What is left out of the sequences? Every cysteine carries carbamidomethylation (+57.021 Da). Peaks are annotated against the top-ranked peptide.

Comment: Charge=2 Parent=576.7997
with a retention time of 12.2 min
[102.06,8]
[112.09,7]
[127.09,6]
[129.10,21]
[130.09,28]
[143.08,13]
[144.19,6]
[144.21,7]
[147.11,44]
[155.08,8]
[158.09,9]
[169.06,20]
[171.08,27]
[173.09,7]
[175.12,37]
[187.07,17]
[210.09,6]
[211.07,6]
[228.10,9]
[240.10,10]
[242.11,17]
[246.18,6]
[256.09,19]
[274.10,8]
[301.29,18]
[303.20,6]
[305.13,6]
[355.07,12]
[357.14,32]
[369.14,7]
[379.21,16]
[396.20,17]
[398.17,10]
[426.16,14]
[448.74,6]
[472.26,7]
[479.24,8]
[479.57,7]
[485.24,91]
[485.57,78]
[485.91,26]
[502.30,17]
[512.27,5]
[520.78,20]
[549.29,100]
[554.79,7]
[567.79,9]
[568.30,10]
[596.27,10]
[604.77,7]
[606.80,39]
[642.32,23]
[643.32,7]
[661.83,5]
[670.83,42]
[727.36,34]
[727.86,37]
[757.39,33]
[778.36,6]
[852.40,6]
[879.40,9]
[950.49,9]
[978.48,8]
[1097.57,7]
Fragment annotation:
y1 +R	175.12
y8	757.39
y8(2+)	379.21
b2 +(-17.03)-QG	169.06
b3 +A	240.10
b4 +R	396.20
b9	778.36
b10 +T	879.40
b11 +V	978.48
y1-17	158.09
y4-17	472.26
y7-18	642.32
y7-17	643.32
y9-17(2+)	448.74
y11-18(2+)	512.27
a11	950.49
parent-18(2+)	567.79
immonium R-17	112.09
parent-18(2+) isotope	568.30
Candidates, best first:
- (-17.03)-QGARPGGGNTVR, 99%
Formula: C46H77N19O16
Monoisotopic mass: 1151.5796 Da
Error: +4.6 ppm
Bond coverage: 6 of 11
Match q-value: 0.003
Residues whose order the peaks leave open: Q1-G2, P5-N9

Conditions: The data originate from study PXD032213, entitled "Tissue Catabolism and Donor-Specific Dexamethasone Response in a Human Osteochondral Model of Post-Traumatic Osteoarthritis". The sample material stems from Homo sapiens. Recorded for this sample: material: articular cartilage; clinical group: normal (Collins grade 0-1); treatment: no treatment; time: 21 days culture; medium: low-glucose phenol red-free DMEM. enzyme=trypsin. Data were collected with HCD fragmentation on Q Exactive HF-X.